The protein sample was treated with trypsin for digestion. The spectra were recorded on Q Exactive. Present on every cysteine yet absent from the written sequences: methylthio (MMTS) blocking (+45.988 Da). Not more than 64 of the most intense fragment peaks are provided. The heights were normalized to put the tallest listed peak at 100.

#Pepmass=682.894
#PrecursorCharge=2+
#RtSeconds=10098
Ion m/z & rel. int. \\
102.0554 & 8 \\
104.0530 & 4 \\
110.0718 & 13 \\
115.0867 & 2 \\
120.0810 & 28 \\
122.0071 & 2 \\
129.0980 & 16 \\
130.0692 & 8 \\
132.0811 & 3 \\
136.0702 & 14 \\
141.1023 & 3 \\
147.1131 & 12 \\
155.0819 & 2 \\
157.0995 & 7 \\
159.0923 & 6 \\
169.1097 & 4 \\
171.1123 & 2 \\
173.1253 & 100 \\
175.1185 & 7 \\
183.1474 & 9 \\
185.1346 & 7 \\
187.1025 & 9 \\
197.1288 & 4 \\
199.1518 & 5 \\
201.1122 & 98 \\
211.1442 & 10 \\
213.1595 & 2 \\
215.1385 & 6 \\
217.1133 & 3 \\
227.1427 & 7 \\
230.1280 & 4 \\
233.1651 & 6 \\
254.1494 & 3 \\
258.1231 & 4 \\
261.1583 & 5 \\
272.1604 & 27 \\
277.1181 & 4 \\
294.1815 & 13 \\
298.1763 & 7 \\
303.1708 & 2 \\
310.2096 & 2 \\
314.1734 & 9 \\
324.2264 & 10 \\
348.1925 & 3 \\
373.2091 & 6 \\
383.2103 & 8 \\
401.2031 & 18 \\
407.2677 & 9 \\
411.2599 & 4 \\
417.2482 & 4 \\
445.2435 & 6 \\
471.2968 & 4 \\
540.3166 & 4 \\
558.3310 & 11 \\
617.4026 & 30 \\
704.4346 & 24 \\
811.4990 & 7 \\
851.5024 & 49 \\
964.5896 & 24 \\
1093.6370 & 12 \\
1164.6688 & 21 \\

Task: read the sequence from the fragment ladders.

Precursor record: m/z 682.894 | charge 2+ | neutral mass 1363.773 Da.

y ladder as read from the C-terminus, with water plus a proton (19.018) as the base:
y1 147.1131: +128.0953 = K
y2 294.1815: +147.0684 = F
y3 407.2677: +113.0862 = L/I
y5 617.4026: +210.1349 = a gap that fits L/I + P (order open)
y6 704.4346: +87.0320 = S
y7 851.5024: +147.0678 = F
y8 964.5896: +113.0872 = L/I
y9 1093.6370: +129.0474 = E
y10 1164.6688: +71.0318 = A
What remains between the final y ion and the whole peptide (MH+)? 200.11 = a gap that fits L/I + S, or T + V (order open)

b ions read from the N-terminal end; the starting point is a proton (1.007):
b? 272.1604: +271.1531 = residues not identified by this step
b? 401.2031: +129.0427 = E

Putting the steps together: [gap 200.11]AELFS[gap 210.1349]LFK. This is not a full sequence. Any L could be I.

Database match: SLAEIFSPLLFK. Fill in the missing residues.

200.11 Da is SL, whose residues add up to 200.116.
210.1349 Da is PL, whose residues add up to 210.137.
Calculated mass 1363.775 Da; observed 1363.773 Da.

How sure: high
Ions assigned: 102.0554 imm E, 120.0810 imm F, 147.1131 y1, 183.1474 internal PL-CO, 211.1442 internal PL, 233.1651 internal IF-CO, 254.1494 b3-H2O, 261.1583 internal IF, 272.1604 b3, 294.1815 y2, 298.1763 internal SPL, 314.1734 internal LAE, 324.2264 internal PLL, 348.1925 internal IFS, 373.2091 a4, 401.2031 b4, 407.2677 y3, 411.2599 internal SPLL, 417.2482 y7-H2O++, 445.2435 internal IFSP, 471.2968 internal PLLF, 617.4026 y5, 704.4346 y6, 851.5024 y7, 964.5896 y8, 1093.6370 y9, 1164.6688 y10